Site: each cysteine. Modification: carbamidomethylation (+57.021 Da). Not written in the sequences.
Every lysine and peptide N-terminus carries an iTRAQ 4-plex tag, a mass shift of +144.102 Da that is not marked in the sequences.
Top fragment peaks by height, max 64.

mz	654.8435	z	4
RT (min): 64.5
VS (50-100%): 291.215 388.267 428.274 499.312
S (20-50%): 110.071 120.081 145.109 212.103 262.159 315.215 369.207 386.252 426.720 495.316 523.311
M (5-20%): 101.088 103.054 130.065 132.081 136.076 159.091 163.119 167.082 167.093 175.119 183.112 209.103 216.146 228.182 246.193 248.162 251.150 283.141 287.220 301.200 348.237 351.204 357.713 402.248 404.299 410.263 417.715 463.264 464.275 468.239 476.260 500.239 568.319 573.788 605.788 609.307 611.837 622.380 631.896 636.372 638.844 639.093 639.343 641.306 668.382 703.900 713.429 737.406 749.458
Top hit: AVAHVDDM(ox)PNALSALSDLHAHK (prob. 0.95); alternatively AVAHVDDMP(ox)NALSALSDLHAHK (prob. 0.05)
Localization is not certain.
Mods: oxidation on M8 | Elemental formula: C107[13C]6H182N32[15N]2O35S | Calculated mass: 2615.3370 Da | Error: +3.0 ppm | Intensity explained: 70% | Backbone bonds with an ion: 18 of 21 | Protein's organism: Homo sapiens | Cleavage: one end was not made by the enzyme
Assigned peaks under the best match: 110.071 = immonium H; 145.109 = tag ion; 209.103 = internal AH; 212.103 = internal PN; 216.146 = b1; 251.150 = internal LH; 262.159 = b4(2+); 283.141 = internal PNA; 287.220 = a2; 291.215 = y1; 315.215 = b2; 369.207 = b6(2+); 386.252 = b3; 410.263 = y2-H2O; 417.715 = b7-H2O(2+); 426.720 = b7(2+); 428.274 = y2; 476.260 = y7(2+); 495.316 = a4; 499.312 = y3; 500.239 = b8(2+); 523.311 = b4; 568.319 = y9(2+); 605.788 = b10(2+); 611.837 = y10(2+); 622.380 = b5; 636.372 = y4; 638.844 = p-CH4SO(4+); 639.093 = p-CH4SO(4+)+i; 639.343 = p-CH4SO(4+)+2i; 641.306 = b11(2+); 668.382 = y11(2+); 703.900 = y12(2+); 737.406 = b6; 749.458 = y5

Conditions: The sample was prepared from Homo sapiens. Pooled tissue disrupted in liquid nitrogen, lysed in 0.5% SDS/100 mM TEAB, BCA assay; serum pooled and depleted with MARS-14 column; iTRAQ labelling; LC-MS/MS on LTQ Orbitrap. Sample details: material: brain vessel tissue; groups in itraq mix: control and three intracranial aneurysm subgroups (pooled). Proteolytic enzyme: trypsin. For these measurements the instrument was LTQ Orbitrap and fragmentation was done by HCD.